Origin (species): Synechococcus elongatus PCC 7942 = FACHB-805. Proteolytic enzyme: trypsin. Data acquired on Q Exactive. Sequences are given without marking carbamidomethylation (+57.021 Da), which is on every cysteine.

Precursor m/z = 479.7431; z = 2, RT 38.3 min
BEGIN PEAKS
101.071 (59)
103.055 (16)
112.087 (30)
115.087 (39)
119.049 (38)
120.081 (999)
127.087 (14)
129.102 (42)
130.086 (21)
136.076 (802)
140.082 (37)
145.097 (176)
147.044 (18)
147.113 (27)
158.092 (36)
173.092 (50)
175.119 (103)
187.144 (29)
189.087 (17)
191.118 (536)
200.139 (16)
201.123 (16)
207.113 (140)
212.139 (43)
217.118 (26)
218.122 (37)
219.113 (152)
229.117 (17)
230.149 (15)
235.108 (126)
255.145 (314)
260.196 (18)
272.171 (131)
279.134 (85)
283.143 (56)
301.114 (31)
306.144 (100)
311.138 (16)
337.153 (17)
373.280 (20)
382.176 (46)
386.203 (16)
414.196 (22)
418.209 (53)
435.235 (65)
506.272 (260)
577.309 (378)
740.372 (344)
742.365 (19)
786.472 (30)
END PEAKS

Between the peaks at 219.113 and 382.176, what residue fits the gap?
Gap: 163.063 | Match: tyrosine (Y) | Residue mass: 163.063

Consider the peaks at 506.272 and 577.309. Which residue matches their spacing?
The gap comes to 71.037. The residue that fits is alanine (A), residue mass 71.037.

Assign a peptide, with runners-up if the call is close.
AFYAAYPR
Est. probability: 0.99

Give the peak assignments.
ion	m/z
imm R-NH3	112.087
imm F	120.081
imm Y	136.076
y1-NH3+	158.092
y1+	175.119
a2+	191.118
internal YA-CO	207.113
b2+	219.113
internal YA	235.108
y2-NH3+	255.145
y2+	272.171
internal FY-CO	283.143
internal YAA	306.144
internal FY	311.138
b3+	382.176
y3-NH3+	418.209
y3+	435.235
y4+	506.272
y5+	577.309
y6+	740.372

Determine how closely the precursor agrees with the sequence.
m/z calculated: 479.7427. Resulting error: +0.8 ppm.

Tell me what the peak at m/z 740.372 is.
The identity of the m/z 740.372 peak is y6+: the last 6 residues (YAAYPR), charge 1+.